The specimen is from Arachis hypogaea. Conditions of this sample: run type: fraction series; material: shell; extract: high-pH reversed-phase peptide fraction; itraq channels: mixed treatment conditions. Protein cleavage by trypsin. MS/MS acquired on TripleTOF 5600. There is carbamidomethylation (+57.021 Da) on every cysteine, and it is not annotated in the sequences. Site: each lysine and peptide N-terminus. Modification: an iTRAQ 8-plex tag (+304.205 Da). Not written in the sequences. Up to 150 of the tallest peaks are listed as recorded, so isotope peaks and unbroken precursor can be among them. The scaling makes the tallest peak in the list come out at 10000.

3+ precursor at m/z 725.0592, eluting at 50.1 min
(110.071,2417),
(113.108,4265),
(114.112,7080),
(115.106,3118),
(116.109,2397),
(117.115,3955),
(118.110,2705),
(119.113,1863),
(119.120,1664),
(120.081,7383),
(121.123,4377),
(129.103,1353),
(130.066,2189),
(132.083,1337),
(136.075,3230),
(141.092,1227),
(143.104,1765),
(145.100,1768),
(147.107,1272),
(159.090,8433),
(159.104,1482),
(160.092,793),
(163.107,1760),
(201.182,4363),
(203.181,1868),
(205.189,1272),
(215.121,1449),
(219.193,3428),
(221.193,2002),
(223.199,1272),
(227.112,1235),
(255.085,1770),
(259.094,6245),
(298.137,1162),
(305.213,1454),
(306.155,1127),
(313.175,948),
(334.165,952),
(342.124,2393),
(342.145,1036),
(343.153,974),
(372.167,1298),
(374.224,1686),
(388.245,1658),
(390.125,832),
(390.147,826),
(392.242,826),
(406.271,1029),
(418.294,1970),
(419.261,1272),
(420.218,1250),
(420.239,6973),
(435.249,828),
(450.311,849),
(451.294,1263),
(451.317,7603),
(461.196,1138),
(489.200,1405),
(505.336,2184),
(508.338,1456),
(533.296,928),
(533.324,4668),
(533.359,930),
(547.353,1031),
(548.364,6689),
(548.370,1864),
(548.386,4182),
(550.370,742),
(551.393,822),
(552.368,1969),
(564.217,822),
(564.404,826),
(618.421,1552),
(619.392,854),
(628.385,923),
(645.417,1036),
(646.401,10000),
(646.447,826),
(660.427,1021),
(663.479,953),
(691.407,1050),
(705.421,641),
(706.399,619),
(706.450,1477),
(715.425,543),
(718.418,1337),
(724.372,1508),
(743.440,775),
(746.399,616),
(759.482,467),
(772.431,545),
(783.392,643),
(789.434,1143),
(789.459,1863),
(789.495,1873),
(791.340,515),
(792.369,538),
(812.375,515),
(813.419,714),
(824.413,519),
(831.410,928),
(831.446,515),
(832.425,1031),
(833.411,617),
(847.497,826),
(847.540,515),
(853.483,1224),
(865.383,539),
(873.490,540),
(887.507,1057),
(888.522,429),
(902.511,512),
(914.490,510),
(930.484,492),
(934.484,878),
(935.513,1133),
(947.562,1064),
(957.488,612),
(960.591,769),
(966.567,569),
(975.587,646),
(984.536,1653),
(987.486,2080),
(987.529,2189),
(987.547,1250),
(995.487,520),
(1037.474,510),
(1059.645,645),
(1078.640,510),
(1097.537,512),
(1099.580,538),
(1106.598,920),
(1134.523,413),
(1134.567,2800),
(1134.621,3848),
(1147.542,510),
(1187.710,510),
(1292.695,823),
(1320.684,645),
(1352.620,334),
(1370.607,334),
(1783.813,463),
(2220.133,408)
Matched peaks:
451.317: y1 +K
548.370: y2 +P
420.239: b1 +D
533.324: b2 +L
646.401: b3 +L
987.529: b6 +PED
1320.684: b8 +FW
392.242: a1
489.200: int(PEDF)
159.090: imm. W
305.213: tag ion
113.108: reporter ion
114.112: reporter ion
115.106: reporter ion
116.109: reporter ion
117.115: reporter ion
118.110: reporter ion
119.113: reporter ion
119.120: reporter ion
160.092: imm. W isotope
First choice: DLLPEDFWFSAPK
Posterior probability: 0.99
Elemental formula: C90[13C]14H153N21[15N]2O27 | Monoisotopic mass: 2172.1717 Da | Precursor error: -7.3 ppm | Intensity explained: 31% | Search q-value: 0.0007